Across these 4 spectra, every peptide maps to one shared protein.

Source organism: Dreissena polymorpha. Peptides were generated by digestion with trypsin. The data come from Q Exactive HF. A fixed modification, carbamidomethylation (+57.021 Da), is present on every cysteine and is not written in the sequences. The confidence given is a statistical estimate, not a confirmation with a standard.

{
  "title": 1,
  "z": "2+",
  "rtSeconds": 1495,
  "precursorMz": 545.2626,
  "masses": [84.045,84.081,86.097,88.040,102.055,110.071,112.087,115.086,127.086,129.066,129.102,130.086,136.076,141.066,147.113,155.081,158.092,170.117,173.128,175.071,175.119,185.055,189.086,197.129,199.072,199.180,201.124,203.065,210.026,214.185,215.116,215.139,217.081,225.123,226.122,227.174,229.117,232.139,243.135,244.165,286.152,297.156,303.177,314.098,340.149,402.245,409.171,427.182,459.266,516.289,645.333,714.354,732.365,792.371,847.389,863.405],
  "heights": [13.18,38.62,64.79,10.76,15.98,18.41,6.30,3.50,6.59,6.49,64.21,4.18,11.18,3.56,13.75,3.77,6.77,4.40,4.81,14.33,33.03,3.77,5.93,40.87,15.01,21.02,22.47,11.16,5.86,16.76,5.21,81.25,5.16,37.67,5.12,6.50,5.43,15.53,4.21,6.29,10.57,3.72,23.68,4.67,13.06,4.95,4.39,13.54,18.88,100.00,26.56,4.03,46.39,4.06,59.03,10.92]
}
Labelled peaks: 175.119 -> y1, 232.139 -> y2, 303.177 -> y3, 402.245 -> y4, 459.266 -> y5, 516.289 -> y6, 645.333 -> y7, 732.365 -> y8, 847.389 -> y9, 243.135 -> b2, 158.092 -> y1-NH3, 215.116 -> y2-NH3, 286.152 -> y3-NH3, 714.354 -> y8-H2O, 225.123 -> b2-H2O, 340.149 -> b3-H2O, 427.182 -> b4-H2O, 102.055 -> a1, 215.139 -> a2, 129.066 -> AG internal, 175.071 -> DS-CO internal, 185.055 -> DS-H2O internal, 189.086 -> SE-CO internal, 199.072 -> SE-H2O internal, 201.124 -> LD-CO internal, 203.065 -> DS internal, 217.081 -> SE internal, 229.117 -> LD internal, 84.045 -> immonium E-H2O, 86.097 -> immonium L/I, 88.040 -> immonium D, 112.087 -> immonium R-NH3
What it could be:
- ELDSEGGVAGR, 0.99

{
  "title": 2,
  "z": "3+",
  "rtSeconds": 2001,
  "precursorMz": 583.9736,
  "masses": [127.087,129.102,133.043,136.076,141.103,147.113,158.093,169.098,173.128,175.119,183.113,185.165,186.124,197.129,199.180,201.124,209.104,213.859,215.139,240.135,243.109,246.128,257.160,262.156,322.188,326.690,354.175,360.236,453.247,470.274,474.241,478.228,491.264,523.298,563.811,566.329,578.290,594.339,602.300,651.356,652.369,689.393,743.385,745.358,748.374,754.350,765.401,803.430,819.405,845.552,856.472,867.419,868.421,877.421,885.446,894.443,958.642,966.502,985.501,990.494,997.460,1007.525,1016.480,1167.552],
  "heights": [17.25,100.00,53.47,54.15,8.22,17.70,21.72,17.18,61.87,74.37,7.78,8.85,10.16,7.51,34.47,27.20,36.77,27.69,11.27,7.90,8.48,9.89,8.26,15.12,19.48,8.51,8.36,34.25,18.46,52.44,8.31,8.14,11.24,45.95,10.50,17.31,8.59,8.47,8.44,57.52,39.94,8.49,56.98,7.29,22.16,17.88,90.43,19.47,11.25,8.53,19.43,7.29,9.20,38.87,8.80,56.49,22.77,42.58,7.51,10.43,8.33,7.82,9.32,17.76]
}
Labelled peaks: 175.119 -> y1, 360.236 -> y3, 523.298 -> y4, 262.156 -> y4^2, 594.339 -> y5, 651.356 -> y6, 765.401 -> y7, 894.443 -> y8, 1007.525 -> y9, 1167.552 -> y10, 186.124 -> b2, 257.160 -> b3, 470.274 -> b5, 743.385 -> b7, 856.472 -> b8, 985.501 -> b9, 158.093 -> y1-NH3, 748.374 -> y7-NH3, 877.421 -> y8-NH3, 990.494 -> y9-NH3, 169.098 -> b2-NH3, 240.135 -> b3-NH3, 354.175 -> b4-NH3, 453.247 -> b5-NH3, 566.329 -> b6-NH3, 578.290 -> parent-NH3^3, 243.109 -> GAN internal, 133.043 -> immonium C(cam), 136.076 -> immonium Y
What it could be:
- KGANVLCIENGAYGKR, 0.99

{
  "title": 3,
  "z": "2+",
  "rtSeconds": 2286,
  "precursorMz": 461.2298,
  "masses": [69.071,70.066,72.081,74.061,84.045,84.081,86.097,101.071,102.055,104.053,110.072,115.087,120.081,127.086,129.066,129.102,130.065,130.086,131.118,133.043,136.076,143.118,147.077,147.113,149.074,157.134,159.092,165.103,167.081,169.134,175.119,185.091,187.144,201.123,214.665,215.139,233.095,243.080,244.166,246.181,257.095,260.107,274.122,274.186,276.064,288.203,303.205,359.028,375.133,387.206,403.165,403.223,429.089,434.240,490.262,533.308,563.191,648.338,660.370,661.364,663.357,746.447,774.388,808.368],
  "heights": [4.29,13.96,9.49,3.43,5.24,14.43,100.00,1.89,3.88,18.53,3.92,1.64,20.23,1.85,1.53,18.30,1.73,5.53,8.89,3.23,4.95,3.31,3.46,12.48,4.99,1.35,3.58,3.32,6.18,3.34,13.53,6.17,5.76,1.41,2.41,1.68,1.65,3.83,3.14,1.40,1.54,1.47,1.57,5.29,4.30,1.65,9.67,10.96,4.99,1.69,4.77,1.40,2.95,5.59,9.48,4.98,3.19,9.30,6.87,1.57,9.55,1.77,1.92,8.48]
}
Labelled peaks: 147.113 -> y1, 246.181 -> y2, 303.205 -> y3, 434.240 -> y4, 533.308 -> y5, 648.338 -> y6, 808.368 -> y7, 274.122 -> b2, 129.102 -> y1-H2O, 130.086 -> y1-NH3, 276.064 -> CD internal, 375.133 -> CDV internal, 387.206 -> VMGV internal, 403.165 -> DVMG internal, 72.081 -> immonium V, 84.081 -> immonium K-NH3, 86.097 -> immonium L/I, 104.053 -> immonium M, 133.043 -> immonium C(cam)
What it could be:
- ICDVMGVK, 0.99

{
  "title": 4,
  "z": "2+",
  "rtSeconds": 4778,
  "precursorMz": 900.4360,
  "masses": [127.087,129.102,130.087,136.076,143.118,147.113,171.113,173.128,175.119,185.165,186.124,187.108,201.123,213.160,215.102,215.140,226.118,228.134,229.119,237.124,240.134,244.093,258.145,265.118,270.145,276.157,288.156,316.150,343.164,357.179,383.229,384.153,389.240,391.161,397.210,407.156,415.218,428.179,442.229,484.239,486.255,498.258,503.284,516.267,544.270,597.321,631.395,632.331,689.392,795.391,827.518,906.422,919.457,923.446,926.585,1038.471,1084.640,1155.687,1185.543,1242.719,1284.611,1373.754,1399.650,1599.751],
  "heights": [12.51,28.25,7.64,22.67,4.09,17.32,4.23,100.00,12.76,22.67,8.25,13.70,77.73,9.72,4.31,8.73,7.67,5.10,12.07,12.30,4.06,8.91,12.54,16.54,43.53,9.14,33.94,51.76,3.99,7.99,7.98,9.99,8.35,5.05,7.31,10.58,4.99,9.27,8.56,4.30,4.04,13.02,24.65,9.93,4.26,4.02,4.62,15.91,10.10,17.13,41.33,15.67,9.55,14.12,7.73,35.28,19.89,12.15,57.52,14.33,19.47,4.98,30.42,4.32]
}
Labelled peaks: 147.113 -> y1, 276.157 -> y2, 389.240 -> y3, 503.284 -> y4, 632.331 -> y5, 795.391 -> y6, 923.446 -> y7, 1038.471 -> y8, 1185.543 -> y9, 1284.611 -> y10, 1399.650 -> y11, 1599.751 -> y13, 201.123 -> b2, 288.156 -> b3, 516.267 -> b5, 129.102 -> y1-H2O, 130.087 -> y1-NH3, 258.145 -> y2-H2O, 486.255 -> y4-NH3, 906.422 -> y7-NH3, 270.145 -> b3-H2O, 383.229 -> b4-H2O, 498.258 -> b5-H2O, 597.321 -> b6-H2O, 173.128 -> a2, 187.108 -> DV-CO internal, 215.102 -> DV internal, 228.134 -> NL internal, 229.119 -> LD internal, 244.093 -> DQ internal, 316.150 -> SLD internal, 357.179 -> ENL internal, 391.161 -> FDQ internal, 407.156 -> DQY internal, 415.218 -> SLDV internal, 136.076 -> immonium Y
What it could be:
- SLSLDVFDQYENLEK, 0.99

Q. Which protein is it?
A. Alanine--glyoxylate aminotransferase (DPMN_090540, A0A9D4KY91).

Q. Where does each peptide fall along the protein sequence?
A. KGANVLCIENGAYGKR (114-129), ICDVMGVK (133-140), SLSLDVFDQYENLEK (257-271), ELDSEGGVAGR (293-303).

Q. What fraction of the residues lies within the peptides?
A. The peptides cover 50 of the 408 residues, i.e. 12%.